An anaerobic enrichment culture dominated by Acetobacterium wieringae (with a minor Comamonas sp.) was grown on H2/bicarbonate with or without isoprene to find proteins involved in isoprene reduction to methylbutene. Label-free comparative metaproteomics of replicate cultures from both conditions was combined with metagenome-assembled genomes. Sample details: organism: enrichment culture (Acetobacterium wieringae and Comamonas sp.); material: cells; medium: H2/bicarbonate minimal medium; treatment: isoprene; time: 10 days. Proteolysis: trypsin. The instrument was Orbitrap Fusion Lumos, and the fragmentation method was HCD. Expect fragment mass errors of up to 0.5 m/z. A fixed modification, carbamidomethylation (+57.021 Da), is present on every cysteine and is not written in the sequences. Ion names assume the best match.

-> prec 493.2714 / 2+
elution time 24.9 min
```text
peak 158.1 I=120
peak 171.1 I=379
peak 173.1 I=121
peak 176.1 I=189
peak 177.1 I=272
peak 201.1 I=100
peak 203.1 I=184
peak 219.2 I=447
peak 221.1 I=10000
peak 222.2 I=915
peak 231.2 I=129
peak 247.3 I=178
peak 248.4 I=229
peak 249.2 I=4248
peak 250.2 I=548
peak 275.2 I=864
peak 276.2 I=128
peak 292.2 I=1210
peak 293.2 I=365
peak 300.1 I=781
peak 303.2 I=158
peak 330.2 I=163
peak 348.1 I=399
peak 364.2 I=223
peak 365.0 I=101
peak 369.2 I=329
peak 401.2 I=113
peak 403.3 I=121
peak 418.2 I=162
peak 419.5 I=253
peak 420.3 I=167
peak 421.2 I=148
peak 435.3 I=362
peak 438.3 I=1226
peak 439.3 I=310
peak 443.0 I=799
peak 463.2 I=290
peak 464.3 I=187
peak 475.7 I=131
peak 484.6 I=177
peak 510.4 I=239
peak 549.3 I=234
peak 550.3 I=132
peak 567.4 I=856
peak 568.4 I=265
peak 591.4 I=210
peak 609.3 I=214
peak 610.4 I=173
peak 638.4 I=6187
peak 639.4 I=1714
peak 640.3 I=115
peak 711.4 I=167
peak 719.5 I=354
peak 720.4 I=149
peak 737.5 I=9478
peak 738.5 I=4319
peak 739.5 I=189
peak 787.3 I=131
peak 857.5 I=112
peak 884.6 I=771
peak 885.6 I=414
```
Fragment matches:
y2 275.2
y3 438.3
y4 567.4
y5 638.4
y6 737.5
y6++ 369.2
y7 884.6
y7++ 443.0
b2 249.2
b3 348.1
y4-H2O 549.3
y6-H2O 719.5
a2 221.1
y3 M+1 439.3
y4 M+1 568.4
y5 M+1 639.4
y6 M+1 738.5
y7 M+1 885.6
Proposed sequence: TFVAEYKK (0.99)
Chemical formula: C47H72N10O13; Explained intensity: 80%; Bonds covered: 6 of 7; Precursor neutral mass: 984.528 Da; Order not fixed by the main ion series: none